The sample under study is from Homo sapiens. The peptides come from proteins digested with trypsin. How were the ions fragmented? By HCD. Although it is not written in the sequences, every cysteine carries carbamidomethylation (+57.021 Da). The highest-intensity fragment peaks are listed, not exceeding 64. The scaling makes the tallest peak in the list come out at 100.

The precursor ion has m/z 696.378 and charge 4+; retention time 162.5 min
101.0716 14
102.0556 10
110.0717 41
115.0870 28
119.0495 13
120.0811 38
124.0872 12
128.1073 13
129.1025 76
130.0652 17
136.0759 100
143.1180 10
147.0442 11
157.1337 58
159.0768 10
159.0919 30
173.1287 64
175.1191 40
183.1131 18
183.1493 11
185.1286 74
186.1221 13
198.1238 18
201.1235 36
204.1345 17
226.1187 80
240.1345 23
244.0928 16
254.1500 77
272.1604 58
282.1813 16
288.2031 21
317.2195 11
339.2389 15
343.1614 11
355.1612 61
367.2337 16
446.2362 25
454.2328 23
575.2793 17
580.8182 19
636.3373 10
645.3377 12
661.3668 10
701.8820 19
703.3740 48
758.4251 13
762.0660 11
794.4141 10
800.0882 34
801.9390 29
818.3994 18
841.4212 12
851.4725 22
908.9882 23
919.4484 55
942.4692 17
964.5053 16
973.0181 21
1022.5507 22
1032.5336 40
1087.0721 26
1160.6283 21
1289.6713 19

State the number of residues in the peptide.
The peptide is 25 residues long.

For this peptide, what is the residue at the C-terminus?
Arginine, symbol R.

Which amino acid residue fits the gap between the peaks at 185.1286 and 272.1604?
Measured gap 87.0318 versus residue mass 87.0320: a match to serine (S).

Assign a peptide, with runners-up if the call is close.
IASLPQEVQDVSLLEKITDKEAAER
Reliability: 0.99
Alternative assignments: nothing close

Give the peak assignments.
{"internal PQ": 226.1187, "b_3-H2O": 254.1500, "b_2": 185.1286, "internal SL-CO": 173.1287, "internal PQE": 355.1612, "b_3": 272.1604, "a_2": 157.1337, "y_8": 919.4484, "y_6": 703.3740, "y_1": 175.1191, "y_9": 1032.5336, "internal SL": 201.1235, "y_21 3+": 800.0882, "y_14 2+": 801.9390, "y_19 2+": 1087.0721, "y_4": 446.2362, "y_16 2+": 908.9882, "internal PQEV": 454.2328, "y_15 2+": 851.4725, "y_18 2+": 1022.5507, "y_17 2+": 973.0181, "y_10": 1160.6283, "y_12 2+": 701.8820, "y_11": 1289.6713, "y_10 2+": 580.8182, "internal SL-H2O": 183.1131, "y_7": 818.3994, "internal PQ-CO": 198.1238, "y_5": 575.2793, "y_17-NH3 2+": 964.5053, "internal QD": 244.0928, "b_4-H2O": 367.2337, "imm Q": 101.0716, "y_13 2+": 758.4251, "y_11 2+": 645.3377, "internal VQD": 343.1614, "internal AS": 159.0768, "y_11-H2O 2+": 636.3373, "imm E": 102.0556}

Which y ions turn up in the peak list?
y1, y4, y5, y6, y7, y8, y9, y10, y11, y12, y13, y14, y15, y16, y17, y18, y19 and y21.

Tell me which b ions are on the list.
b2 and b3.